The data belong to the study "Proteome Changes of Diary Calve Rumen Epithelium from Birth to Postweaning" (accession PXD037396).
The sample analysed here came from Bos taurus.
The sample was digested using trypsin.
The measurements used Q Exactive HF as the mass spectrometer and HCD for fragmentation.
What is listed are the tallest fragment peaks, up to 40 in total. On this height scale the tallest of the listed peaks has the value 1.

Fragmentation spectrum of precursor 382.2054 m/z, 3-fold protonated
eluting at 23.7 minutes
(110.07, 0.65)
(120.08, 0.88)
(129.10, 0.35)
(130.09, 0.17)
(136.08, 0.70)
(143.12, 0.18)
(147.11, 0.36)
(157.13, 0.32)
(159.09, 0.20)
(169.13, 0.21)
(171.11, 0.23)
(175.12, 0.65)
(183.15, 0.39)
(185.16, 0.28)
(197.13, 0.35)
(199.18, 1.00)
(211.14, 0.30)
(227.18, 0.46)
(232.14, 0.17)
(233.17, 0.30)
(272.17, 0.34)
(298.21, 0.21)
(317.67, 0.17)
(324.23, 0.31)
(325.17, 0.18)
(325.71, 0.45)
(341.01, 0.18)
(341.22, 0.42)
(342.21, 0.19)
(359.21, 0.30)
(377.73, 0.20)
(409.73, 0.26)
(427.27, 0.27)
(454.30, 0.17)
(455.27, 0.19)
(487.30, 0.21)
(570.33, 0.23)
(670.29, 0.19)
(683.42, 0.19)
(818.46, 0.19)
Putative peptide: TPQAIC(+57.02)VDIK (90%)
Molecular formula: C49H85N13O16S | Calculated mass: 1143.5958 Da | Bond coverage: 3 of 9 | From protein: Similar to granulysin isoform NKG5 (LOC616323, Q29RG7) | Position in protein: 127-136 | Protein's organism: Bos taurus | Precursor neutral mass: 1143.594 Da | Stretches of unproven order: T1-Q3, A4-I5, C6-I9
Peak labels:
y1	147.11
y5(2+)	317.67
y7	818.46
y7(2+)	409.73
y1-H2O	129.10
y1-NH3	130.09
a2	171.11